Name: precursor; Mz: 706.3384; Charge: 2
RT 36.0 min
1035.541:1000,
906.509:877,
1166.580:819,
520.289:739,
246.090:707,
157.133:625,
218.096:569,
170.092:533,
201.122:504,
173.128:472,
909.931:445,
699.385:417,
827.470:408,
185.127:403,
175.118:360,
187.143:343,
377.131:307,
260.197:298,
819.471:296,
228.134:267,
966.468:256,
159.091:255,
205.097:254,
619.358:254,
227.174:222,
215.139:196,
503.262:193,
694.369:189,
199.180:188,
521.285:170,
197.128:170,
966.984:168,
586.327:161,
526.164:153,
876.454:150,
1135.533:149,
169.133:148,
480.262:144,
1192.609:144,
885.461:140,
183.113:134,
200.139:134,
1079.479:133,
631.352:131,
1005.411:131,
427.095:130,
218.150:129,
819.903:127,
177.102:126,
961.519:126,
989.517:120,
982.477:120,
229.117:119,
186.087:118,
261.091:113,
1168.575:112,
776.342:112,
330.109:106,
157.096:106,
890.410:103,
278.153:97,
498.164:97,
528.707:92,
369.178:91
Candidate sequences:
#1 NMMESLSVPTFR, 99%
Modified residues: none
Calculated mass: 1410.6636 Da
Error: -0.9 ppm
Matched intensity: 36%
Bonds covered: 7 of 11
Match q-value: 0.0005
Neutral mass: 1410.662 Da
Ions assigned:
175.12  y1
520.29  y4
619.36  y5
819.47  y7
906.51  y8
1035.54  y9
1166.58  y10
246.09  b2
377.13  b3
503.26  y4-NH3
218.10  a2

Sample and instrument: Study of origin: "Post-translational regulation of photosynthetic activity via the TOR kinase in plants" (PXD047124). This sample is of Nicotiana benthamiana origin. Experimental condition: material: leaf. Proteolysis: trypsin. The mass spectrometer used was Q Exactive, with HCD as the fragmentation method.